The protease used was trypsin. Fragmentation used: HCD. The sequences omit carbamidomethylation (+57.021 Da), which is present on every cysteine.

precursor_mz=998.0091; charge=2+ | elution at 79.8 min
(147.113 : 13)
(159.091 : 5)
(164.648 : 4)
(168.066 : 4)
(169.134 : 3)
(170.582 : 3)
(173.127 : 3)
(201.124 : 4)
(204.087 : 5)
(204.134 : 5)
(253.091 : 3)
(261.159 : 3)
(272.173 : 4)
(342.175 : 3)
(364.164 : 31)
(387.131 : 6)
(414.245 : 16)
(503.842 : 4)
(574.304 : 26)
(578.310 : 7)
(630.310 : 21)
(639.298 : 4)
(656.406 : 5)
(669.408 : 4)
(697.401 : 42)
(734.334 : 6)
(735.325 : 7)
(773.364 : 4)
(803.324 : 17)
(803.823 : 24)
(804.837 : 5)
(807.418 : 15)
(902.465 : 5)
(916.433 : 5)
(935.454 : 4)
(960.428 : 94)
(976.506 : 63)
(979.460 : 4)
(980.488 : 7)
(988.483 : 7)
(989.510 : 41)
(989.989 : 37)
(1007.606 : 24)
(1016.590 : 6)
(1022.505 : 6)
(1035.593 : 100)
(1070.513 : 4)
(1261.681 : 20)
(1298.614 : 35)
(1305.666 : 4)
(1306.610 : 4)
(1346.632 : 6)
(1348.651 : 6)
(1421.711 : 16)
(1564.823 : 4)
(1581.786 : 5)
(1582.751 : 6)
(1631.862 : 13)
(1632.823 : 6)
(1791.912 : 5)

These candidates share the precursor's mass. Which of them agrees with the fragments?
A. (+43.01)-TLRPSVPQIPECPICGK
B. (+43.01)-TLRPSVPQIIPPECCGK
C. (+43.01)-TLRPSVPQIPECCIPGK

A
Matches among the b and y ions: 15 for A, 11 for B and 13 for C.

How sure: confident, 99%
Ion assignments:
ion	m/z
y1	147.11
y2	204.13
y3	364.16
internal-PEC	387.13
b3	414.25
y5	574.30
a6	669.41
b6	697.40
y6	734.33
b14-H2O^2	807.42
b16-NH3^2	916.43
y8	960.43
p-NH3^2	989.51
a9	1007.61
b9	1035.59
b11	1261.68
y11	1298.61
b12	1421.71
y14	1581.79
b14	1631.86
b15	1791.91